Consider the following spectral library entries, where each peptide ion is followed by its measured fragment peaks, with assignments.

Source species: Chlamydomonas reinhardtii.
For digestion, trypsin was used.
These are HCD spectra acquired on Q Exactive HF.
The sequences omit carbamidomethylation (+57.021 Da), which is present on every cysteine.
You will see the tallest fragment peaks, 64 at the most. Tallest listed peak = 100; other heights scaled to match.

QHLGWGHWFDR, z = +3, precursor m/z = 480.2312
101.0715 5% "a1"
102.0556 5%
110.0716 100% "immonium H"
112.0871 4% "immonium R-NH3"
120.0809 37% "immonium F"
129.0659 4%
130.0651 9%
132.0807 8%
145.0971 14%
158.0923 5% "y1-NH3"
159.0916 47% "immonium W"
166.0612 4%
167.0926 9%
170.0598 4%
173.0922 12%
175.1190 48% "y1"
176.0818 7%
195.0904 9%
213.0866 9%
216.1133 6%
220.1190 24%
221.1032 38%
223.1544 4% "internal HL-CO"
231.0976 19%
233.1645 7%
241.0816 14%
244.1104 4%
248.1139 19% "b2-H2O"
249.0979 63% "b2-NH3"
251.1504 5% "internal HL"
255.1448 17%
259.0923 29%
266.1249 5% "b2"
272.1714 26%
290.1443 5% "y2"
295.1768 5%
326.1706 4%
354.1654 7% "y8 3+"
361.1958 5% "b3-H2O"
362.1801 7% "b3-NH3"
380.6800 14% "y5 2+"
385.2558 6%
385.6964 6%
386.1912 7%
409.1911 10% "y6 2+"
419.2040 6% "b4-NH3"
437.2139 30% "y3"
442.2772 63%
474.2258 4% "parent-H2O 3+"
474.5601 5% "parent-H2O 3+ isotope"
502.2318 4% "y7 2+"
530.7407 12% "y8 2+"
587.2827 5% "y9 2+"
589.3452 63%
623.2932 56% "y4"
645.3884 6%
661.3215 9% "b6-H2O"
662.3093 9% "b6-NH3"
702.4302 23%
716.4211 6%
760.3550 6% "y5"
787.4633 13%
817.3728 16% "y6"
1060.4628 4%
ID confidence: very strong

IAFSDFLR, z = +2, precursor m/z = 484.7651
101.0715 2%
103.0548 3%
110.0716 7%
112.0871 3% "immonium R-NH3"
115.0866 2%
120.0810 100% "immonium F"
129.1022 4%
131.0703 5%
136.0755 9%
143.1180 4%
147.1015 13%
147.1128 2%
149.0807 3%
157.1336 92% "a2"
158.0925 5% "y1-NH3"
159.0918 2%
171.1006 2%
175.1190 41% "y1"
183.1487 3%
185.0922 2%
185.1286 54% "b2"
191.1176 9% "internal AF-CO"
199.1806 12%
203.1247 2%
207.1125 8% "internal FS-CO"
219.1131 4% "internal AF"
227.1750 2%
233.1647 3% "internal FL-CO"
235.1076 11% "internal FS"
242.1500 2%
261.1601 3% "internal FL"
263.1032 4% "internal DF"
271.1759 8% "y2-NH3"
279.1341 6%
280.1377 6%
287.1756 3%
288.2033 7% "y2"
299.1708 3%
332.1266 3% "internal FSD-H2O"
350.1338 12% "internal FSD"
390.1317 2%
418.2460 5% "y3-NH3"
435.2717 54% "y3"
435.3328 2%
463.2216 2% "internal SDFL"
467.2713 2%
469.2070 5%
497.2053 2% "internal FSDF"
511.2873 2%
550.2222 2%
550.2991 20% "y4"
582.2936 2%
619.3174 3% "y5-H2O"
620.2998 2% "y5-NH3"
637.3307 55% "y5"
668.3480 3%
742.4870 5%
766.3922 6% "y6-H2O"
767.3795 6% "y6-NH3"
784.3992 99% "y6"
784.5486 2%
837.4298 3% "y7-H2O"
838.4102 2% "y7-NH3"
855.4349 72% "y7"
ID confidence: very strong

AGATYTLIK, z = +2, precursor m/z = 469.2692
101.0714 59% "a2"
110.0718 32%
120.0808 15%
127.0867 13%
129.0660 100% "b2"
129.1022 46% "y1-H2O"
130.0863 17% "y1-NH3"
136.0759 38% "immonium Y"
143.0816 20%
143.1180 45%
145.0972 15%
147.1024 12%
147.1127 50% "y1"
155.0815 53%
157.1335 10%
159.0764 10%
161.1071 16%
171.1131 21%
173.0918 19%
173.1288 22%
175.1186 41%
187.1441 86%
199.1804 14%
200.1023 26% "b3"
212.1017 13% "internal GAT-H2O"
214.1184 18%
215.1393 36%
219.1127 22%
230.1134 19% "internal GAT"
237.1232 14%
255.1433 10%
260.1965 28% "y2"
265.1181 13%
283.1389 14% "b4-H2O"
324.1440 11%
339.1498 15%
348.1534 10% "internal TYT-H2O"
360.1912 17%
366.1670 16% "internal TYT"
371.2024 14%
373.2780 16% "y3"
409.1993 39%
414.7037 23%
423.1908 11%
424.2036 56%
439.7222 14%
461.2348 12%
474.3286 35% "y4"
499.2598 12%
532.2758 12%
589.2949 11%
592.2606 16%
612.3467 16%
629.3665 12%
637.3867 37% "y5"
646.3309 21%
666.3561 19%
687.4130 27%
738.4382 47% "y6"
767.4019 11%
809.4697 15% "y7"
824.4758 11%
866.4905 26% "y8"
911.4803 14%
ID confidence: strong

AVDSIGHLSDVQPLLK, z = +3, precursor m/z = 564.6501
101.0713 4% "immonium Q"
110.0717 16% "immonium H"
129.1024 11% "y1-H2O"
130.0652 21%
130.0861 8% "y1-NH3"
136.0758 7%
141.1024 3%
143.1179 100% "a2"
147.1126 14% "y1"
157.1336 14%
159.0917 15%
167.0930 4%
169.1336 17%
171.1128 26% "b2"
173.0925 3%
173.1284 5%
175.1193 5%
183.1491 13%
185.1284 11%
195.0876 10%
209.1040 6%
211.1441 11%
215.1024 4%
233.1317 58%
244.1655 15%
260.1968 13% "y2"
261.1267 6%
286.1392 3% "b3"
308.1699 5% "internal IGH"
314.1701 4%
319.1505 5%
324.2286 4% "internal PLL"
337.1622 5%
386.2402 15%
434.7658 59%
450.2454 9%
470.3337 26% "y4"
482.2356 5%
510.2309 11%
526.7546 4%
545.3297 5%
549.3126 5%
561.3358 6%
575.3479 5%
595.3215 4%
603.8463 5% "y11 2+"
623.3141 7%
664.3405 10%
674.3878 4%
697.4628 5% "y6"
702.3945 4%
710.3475 3%
745.4091 9%
761.4166 9% "y14 2+"
771.4719 17%
804.3992 3%
812.4854 3% "y7"
825.3712 6%
846.4568 5%
868.5247 50%
899.5169 12% "y8"
924.4402 5%
1012.6003 9% "y9"
1052.5009 11%
ID confidence: very strong

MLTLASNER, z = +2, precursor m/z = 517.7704
104.0533 30% "immonium M"
110.0717 6%
129.0660 2%
129.1024 19%
130.0864 2%
136.0757 14%
143.1179 3%
147.1130 2%
149.0448 3%
158.0923 3% "y1-NH3"
167.0559 6%
169.1333 5%
172.1155 31%
175.1190 16% "y1"
185.1283 2% "internal LA"
187.1441 26% "internal LT-CO"
197.1037 2%
197.1284 8% "internal LT-H2O"
215.1391 19% "internal LT"
217.1370 100% "a2"
225.0985 8%
227.1021 3%
239.0944 2%
245.0959 4%
245.1318 27% "b2"
249.1602 9%
252.1078 2%
286.1763 2% "internal TLA"
298.1390 2%
299.0618 21%
301.1874 7%
302.1532 2%
304.1613 3% "y2"
310.2124 2%
328.1692 12% "b3-H2O"
344.9767 5%
346.1796 11% "b3"
359.0295 2%
385.6995 2%
401.1795 3% "y3-NH3"
413.2589 4%
415.0382 4%
418.2037 3% "y3"
443.2425 2% "y8-H2O 2+"
481.2773 3%
488.2117 3% "y4-NH3"
505.2366 23% "y4"
545.2757 9%
558.2632 2% "y5-H2O"
559.2517 2% "y5-NH3"
576.2736 55% "y5"
650.3635 3%
689.3576 31% "y6"
694.3887 4%
746.3776 4%
758.3877 4%
770.3888 3%
772.3902 3% "y7-H2O"
773.3857 3% "y7-NH3"
790.4048 67% "y7"
800.3926 5%
813.4259 8%
885.4666 3%
903.4891 9% "y8"
ID confidence: very strong